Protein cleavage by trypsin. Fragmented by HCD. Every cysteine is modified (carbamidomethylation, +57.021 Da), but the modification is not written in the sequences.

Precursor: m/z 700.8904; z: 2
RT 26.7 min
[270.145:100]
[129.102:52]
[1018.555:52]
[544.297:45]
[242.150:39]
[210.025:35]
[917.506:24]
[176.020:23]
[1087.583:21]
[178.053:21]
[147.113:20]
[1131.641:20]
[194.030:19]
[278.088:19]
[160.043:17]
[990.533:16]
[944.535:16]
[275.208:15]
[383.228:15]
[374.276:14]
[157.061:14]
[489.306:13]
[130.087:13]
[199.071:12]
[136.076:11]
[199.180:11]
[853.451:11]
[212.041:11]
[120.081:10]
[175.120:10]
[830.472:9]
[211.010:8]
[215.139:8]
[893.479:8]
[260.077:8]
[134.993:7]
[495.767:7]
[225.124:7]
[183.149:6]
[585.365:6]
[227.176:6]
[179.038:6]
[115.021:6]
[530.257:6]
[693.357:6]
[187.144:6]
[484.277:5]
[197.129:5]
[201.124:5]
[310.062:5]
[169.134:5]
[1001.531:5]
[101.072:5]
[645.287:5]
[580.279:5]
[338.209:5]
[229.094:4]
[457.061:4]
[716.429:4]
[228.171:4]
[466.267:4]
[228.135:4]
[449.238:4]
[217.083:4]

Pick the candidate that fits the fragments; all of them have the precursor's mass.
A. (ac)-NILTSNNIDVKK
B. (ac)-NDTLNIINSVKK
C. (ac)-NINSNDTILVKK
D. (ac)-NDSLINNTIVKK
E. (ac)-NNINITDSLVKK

A, which is (ac)-NILTSNNIDVKK. Tally of matched b and y ions: 13 for A, 4 for B, 6 for C, 4 for D and 4 for E.

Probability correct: 0.99
Fragment assignments: y_1-H2O 129.10, y_1-NH3 130.09, y_1 147.11, b_1 157.06, internal LT-CO 187.14, internal LT-H2O 197.13, internal IL-CO 199.18, internal LT 215.14, internal IL 227.18, internal NI 228.14, internal VK 228.17, internal NN 229.09, a_2 242.15, b_2 270.15, y_2 275.21, y_3 374.28, b_3 383.23, b_4-H2O 466.27, b_4 484.28, y_4 489.31, y_5-NH3 585.37, y_6 716.43, y_7 830.47, y_8 917.51, y_9-NH3 1001.53, y_9 1018.56, y_10 1131.64